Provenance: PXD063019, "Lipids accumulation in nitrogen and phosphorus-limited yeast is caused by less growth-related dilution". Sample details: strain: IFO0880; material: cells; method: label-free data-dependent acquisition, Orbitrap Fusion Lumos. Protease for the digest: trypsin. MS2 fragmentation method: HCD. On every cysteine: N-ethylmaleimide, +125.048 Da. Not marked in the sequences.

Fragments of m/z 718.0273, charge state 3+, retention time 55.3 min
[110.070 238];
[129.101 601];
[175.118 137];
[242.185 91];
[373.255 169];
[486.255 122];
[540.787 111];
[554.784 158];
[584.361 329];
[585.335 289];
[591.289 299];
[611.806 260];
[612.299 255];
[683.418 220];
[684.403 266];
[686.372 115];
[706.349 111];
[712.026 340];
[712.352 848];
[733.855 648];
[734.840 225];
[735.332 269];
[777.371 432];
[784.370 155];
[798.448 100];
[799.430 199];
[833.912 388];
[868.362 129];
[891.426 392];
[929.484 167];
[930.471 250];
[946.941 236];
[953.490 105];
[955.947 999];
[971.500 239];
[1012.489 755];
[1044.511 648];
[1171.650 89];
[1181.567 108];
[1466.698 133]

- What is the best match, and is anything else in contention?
  KLEDLSPSTHNMDVPN(+0.98)VVR
Confidence: 98%

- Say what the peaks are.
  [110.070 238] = Imm-H;
[129.101 601] = none;
[175.118 137] = y1+;
[242.185 91] = b2+;
[373.255 169] = y3+;
[486.255 122] = b4+;
[540.787 111] = none;
[554.784 158] = b10++;
[584.361 329] = none;
[585.335 289] = y5+;
[591.289 299] = y10++;
[611.806 260] = b11++;
[612.299 255] = none;
[683.418 220] = none;
[684.403 266] = y6+;
[686.372 115] = b6+;
[706.349 111] = none;
[712.026 340] = parent-H2O+++;
[712.352 848] = parent-NH3+++;
[733.855 648] = y13++;
[734.840 225] = b13++;
[735.332 269] = none;
[777.371 432] = y14++;
[784.370 155] = b14++;
[798.448 100] = none;
[799.430 199] = y7+;
[833.912 388] = y15++;
[868.362 129] = none;
[891.426 392] = y16++;
[929.484 167] = none;
[930.471 250] = y8+;
[946.941 236] = y17-H2O++;
[953.490 105] = b9-H2O+;
[955.947 999] = y17++;
[971.500 239] = b9+;
[1012.489 755] = y18++;
[1044.511 648] = y9+;
[1171.650 89] = none;
[1181.567 108] = y10+;
[1466.698 133] = y13+

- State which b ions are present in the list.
  b2, b4, b6, b9, b10, b11, b13 and b14.

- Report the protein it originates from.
  Translation initiation factor 5A (Rt10032_c22g6560, A0A511KQB3, Rhodotorula toruloides), residues 49 to 67 (other genes whose proteins hold it: 3).

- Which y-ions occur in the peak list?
  y1, y3, y5, y6, y7, y8, y9, y10, y13, y14, y15, y16, y17 and y18.

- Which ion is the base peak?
  The peak at m/z 955.947 is y17++: the last 17 residues (EDLSPSTHNMDVPNVVR), charge 2+.